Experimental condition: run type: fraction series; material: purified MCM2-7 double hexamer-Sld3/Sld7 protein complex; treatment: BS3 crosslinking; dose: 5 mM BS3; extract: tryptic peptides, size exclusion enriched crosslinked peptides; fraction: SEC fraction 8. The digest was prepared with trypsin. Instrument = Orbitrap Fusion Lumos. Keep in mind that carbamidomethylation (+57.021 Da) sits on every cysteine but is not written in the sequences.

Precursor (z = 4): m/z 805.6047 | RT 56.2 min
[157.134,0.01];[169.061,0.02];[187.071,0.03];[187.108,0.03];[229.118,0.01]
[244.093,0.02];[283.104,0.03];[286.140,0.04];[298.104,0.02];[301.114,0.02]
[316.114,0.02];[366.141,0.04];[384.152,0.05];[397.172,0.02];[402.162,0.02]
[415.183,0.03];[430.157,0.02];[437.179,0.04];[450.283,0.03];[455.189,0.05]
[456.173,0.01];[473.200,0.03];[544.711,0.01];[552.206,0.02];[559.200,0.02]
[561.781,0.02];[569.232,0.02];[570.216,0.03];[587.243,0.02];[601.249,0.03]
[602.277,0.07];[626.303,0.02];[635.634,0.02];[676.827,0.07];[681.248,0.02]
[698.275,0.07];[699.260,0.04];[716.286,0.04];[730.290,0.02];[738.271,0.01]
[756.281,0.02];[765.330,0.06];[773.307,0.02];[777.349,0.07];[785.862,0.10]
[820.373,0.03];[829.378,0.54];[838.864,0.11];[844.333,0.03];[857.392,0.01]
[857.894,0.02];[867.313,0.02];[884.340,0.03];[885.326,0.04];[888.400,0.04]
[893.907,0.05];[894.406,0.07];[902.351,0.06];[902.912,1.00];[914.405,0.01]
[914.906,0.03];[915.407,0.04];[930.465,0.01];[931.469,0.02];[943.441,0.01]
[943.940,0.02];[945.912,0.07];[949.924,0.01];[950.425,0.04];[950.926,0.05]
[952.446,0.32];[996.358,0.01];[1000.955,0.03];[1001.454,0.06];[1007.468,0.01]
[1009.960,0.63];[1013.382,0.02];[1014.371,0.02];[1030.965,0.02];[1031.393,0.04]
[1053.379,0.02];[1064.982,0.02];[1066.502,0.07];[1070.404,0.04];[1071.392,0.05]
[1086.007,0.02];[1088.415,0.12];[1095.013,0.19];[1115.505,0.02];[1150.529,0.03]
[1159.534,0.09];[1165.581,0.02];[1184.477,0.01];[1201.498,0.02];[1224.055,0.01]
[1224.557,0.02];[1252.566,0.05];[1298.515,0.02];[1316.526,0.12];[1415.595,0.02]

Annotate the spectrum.
450.283 = y(3)+ +FRK | 561.781 = y(8)++ | 626.303 = y(9)++ +E | 676.827 = y(10)++ +T | 785.862 = y(11)++ +W(+31.99) | 829.378 = y(12)++ +S | 902.912 = y(13)++ +F | 602.277 = y(13)+++ | 952.446 = y(14)++ +V | 1009.960 = y(15)++ +D | 1066.502 = y(16)++ +L | 1095.013 = y(17)++ +G | 1159.534 = y(18)++ +E | 1224.055 = y(19)++ +E | 1252.566 = y(20)++ +G | 187.071 = b(2)+ +EG | 301.114 = b(3)+ +N | 402.162 = b(4)+ +T | 473.200 = b(5)+ +A | 587.243 = b(6)+ +N | 716.286 = b(7)+ +E | 773.307 = b(8)+ +G | 902.351 = b(9)+ +E | 1031.393 = b(10)+ +E | 1088.415 = b(11)+ +G | 1201.498 = b(12)+ +L | 1316.526 = b(13)+ +D | 1415.595 = b(14)+ +V | 777.349 = y(11)-NH3++ | 820.373 = y(12)-H2O++ | 893.907 = y(13)-H2O++ | 894.406 = y(13)-NH3++ | 943.441 = y(14)-H2O++ | 943.940 = y(14)-NH3++ | 1000.955 = y(15)-H2O++ | 1001.454 = y(15)-NH3++ | 1086.007 = y(17)-H2O++ | 1150.529 = y(18)-H2O++ | 169.061 = b(2)-H2O+ | 283.104 = b(3)-H2O+ | 384.152 = b(4)-H2O+ | 455.189 = b(5)-H2O+ | 456.173 = b(5)-NH3+ | 569.232 = b(6)-H2O+ | 570.216 = b(6)-NH3+ | 698.275 = b(7)-H2O+ | 699.260 = b(7)-NH3+ | 756.281 = b(8)-NH3+ | 884.340 = b(9)-H2O+ | 885.326 = b(9)-NH3+ | 1013.382 = b(10)-H2O+ | 1014.371 = b(10)-NH3+ | 1070.404 = b(11)-H2O+ | 1071.392 = b(11)-NH3+ | 1184.477 = b(12)-NH3+ | 1298.515 = b(13)-H2O+ | 229.118 = int. LD | 244.093 = int. NE | 286.140 = int. GLD | 298.104 = int. EGE-H2O | 316.114 = int. EGE | 415.183 = int. EGLD | 430.157 = int. NEGE | 1224.557 = y(19)++ isotope

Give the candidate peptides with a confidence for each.
EGNTANEGEEGLDVFSW(+31.99)TEEEEREFRK (prob. 0.90)

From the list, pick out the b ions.
b2, b3, b4, b5, b6, b7, b8, b9, b10, b11, b12, b13 and b14.

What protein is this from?
DNA replication licensing factor MCM2 (MCM2, P29469), residues 460 to 486.

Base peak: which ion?
What appears at m/z 902.912 is y(13)++, namely the last 13 residues (FSWTEEEEREFRK), charge 2+.